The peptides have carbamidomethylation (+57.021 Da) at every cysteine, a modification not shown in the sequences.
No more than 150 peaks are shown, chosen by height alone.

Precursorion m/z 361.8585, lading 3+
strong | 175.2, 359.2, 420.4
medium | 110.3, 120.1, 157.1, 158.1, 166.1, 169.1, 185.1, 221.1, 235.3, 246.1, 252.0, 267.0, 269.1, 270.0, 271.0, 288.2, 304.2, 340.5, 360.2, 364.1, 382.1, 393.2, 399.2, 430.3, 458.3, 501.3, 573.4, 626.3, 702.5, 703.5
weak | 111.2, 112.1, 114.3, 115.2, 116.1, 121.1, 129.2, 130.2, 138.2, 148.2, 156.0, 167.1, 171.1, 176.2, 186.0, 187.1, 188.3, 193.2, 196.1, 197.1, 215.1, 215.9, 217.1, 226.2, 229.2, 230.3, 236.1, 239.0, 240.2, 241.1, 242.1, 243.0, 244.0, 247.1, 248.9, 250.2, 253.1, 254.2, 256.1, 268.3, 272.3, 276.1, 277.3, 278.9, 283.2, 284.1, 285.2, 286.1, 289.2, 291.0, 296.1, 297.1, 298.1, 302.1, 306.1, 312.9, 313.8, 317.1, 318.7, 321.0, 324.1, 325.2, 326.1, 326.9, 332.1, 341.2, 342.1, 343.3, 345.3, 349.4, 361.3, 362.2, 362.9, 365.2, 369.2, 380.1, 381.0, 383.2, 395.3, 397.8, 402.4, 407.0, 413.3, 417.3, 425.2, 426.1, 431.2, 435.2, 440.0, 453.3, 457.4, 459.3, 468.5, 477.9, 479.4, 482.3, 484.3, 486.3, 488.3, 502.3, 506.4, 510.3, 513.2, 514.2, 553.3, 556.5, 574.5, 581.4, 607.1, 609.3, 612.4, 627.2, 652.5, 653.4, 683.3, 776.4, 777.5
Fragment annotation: 175.2 y1 +R, 288.2 y2 +I, 359.2 y3 +A, 458.3 y4 +V, 573.4 y5 +D, 702.5 y6 +E, 420.4 y7 2+ +H, 382.1 b3 +LMH, 626.3 b5 +ED, 399.2 b7 2+ +VA, 157.1 y1-H2O, 364.1 b3-H2O, 110.3 imm H, 360.2 y3 13C, 383.2 b3 13C, 459.3 y4 13C, 627.2 b5 13C, 703.5 y6 13C
Possible peptides:
1) LMHEDVAIR - 99%
Modified residues: none
Elemental formula: C46H78N14O14S
Monoisotopic mass: 1082.5543 Da
Share of listed intensity explained: 40%
Bond coverage: 7 of 8
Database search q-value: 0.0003
Neutral mass: 1082.554 Da

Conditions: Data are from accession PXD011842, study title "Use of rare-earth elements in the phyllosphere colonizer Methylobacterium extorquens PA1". The sample derives from Methylorubrum extorquens PA1. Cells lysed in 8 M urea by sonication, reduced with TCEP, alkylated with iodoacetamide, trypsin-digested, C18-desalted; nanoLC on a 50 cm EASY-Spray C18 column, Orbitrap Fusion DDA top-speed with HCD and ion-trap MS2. Sample conditions: strain: PA1; material: bacterial cells. Cleavage enzyme: trypsin. Fragmentation: HCD; instrument: Orbitrap Fusion. Low-resolution MS/MS; allow 0.5 m/z on fragment masses.